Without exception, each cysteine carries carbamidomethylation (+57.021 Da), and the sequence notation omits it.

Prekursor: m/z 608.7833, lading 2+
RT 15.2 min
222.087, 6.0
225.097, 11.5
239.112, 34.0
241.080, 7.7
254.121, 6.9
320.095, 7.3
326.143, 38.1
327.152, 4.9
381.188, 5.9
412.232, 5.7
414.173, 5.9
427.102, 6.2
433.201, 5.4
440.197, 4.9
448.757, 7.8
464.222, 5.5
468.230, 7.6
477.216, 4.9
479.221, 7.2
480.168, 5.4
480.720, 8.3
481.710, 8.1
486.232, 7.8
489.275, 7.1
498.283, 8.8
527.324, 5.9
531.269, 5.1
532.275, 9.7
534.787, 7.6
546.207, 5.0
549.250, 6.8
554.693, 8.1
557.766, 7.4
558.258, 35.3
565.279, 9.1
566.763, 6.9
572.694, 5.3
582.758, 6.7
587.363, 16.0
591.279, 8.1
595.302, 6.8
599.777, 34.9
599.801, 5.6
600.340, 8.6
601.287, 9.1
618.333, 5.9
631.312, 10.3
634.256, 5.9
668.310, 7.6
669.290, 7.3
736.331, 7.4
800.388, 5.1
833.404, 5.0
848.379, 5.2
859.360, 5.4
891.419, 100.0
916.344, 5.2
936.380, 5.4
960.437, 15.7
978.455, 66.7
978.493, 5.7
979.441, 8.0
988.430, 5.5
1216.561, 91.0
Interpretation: THSPYTPEER (near certain, 99%)
Molecular formula: C52H77N15O19; Calculated monoisotopic mass: 1215.5520 Da; Error: +0.0 ppm; Explained intensity: 58%; Taxon: Caulobacter vibrioides; Cleavage: one end was not made by the enzyme
Annotation:
433.201 → y(3) +EER
631.312 → y(5) +TP
891.419 → y(7) +PY
978.455 → y(8) +S
558.258 → y(9)++ +H
239.112 → b(2) +TH
326.143 → b(3) +S
960.437 → y(8)-H2O
480.720 → y(8)-H2O++
549.250 → y(9)-H2O++
669.290 → b(6)-H2O
599.777 → parent-H2O++
1216.561 → parent
225.097 → internal HS

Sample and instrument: Sampled organism(s): Caulobacter vibrioides NA1000. Washed cell pellets lysed by pressure disruption with 0.01% SDS; FASP with DTT/iodoacetamide and overnight trypsin digestion; nanoElute C18 25 cm nano-LC coupled to timsTOF Pro, DDA-PASEF, Mascot search. The sample: strain: NA1000; material: whole cells. Protease used: trypsin. Acquisition was done on timsTOF Pro.